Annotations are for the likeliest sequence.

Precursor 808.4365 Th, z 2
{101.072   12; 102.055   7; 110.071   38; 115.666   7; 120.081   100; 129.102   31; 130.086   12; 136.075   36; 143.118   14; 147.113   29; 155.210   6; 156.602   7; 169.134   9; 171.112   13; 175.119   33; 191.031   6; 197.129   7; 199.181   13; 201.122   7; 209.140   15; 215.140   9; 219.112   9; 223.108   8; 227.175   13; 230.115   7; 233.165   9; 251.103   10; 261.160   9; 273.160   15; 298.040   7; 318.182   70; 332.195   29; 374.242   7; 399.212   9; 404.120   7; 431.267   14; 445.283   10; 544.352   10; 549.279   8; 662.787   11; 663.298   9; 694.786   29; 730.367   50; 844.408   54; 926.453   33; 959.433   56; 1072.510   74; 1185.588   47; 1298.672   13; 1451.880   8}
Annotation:
110.071  H immonium
120.081  F immonium
136.075  Y immonium
143.118  a2
171.112  b2
175.119  y1
199.181  internal LL-CO
219.112  internal AF
227.175  internal LL
233.165  internal FL-CO
261.160  internal FL
318.182  b3
332.195  internal AFL
374.242  internal FLL
399.212  y3
431.267  b4
445.283  internal AFLL
544.352  b5
730.367  y6
844.408  y7
959.433  y8
1072.510  y9
1185.588  y10
1298.672  y11
Assignment: VAFLLLDNPAYHSR
Probability: 99%
Elemental formula: C75H114N20O20
Theoretical neutral mass: 1614.8518 Da
Precursor error: +4.1 ppm
Cleavages seen: 9 of 13
Order not shown by the fragments: V1-A2, P9-Y11, H12-S13

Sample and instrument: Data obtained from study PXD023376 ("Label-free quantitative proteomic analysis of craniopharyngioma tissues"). The material is from Homo sapiens. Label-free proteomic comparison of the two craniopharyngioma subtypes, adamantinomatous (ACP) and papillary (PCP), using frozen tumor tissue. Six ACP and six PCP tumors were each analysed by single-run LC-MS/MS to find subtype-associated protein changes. Recorded for this sample: material: tumor tissue; clinical group: adamantinomatous craniopharyngioma. Protease: trypsin. MS2 spectra: HCD, acquired on Q Exactive Plus.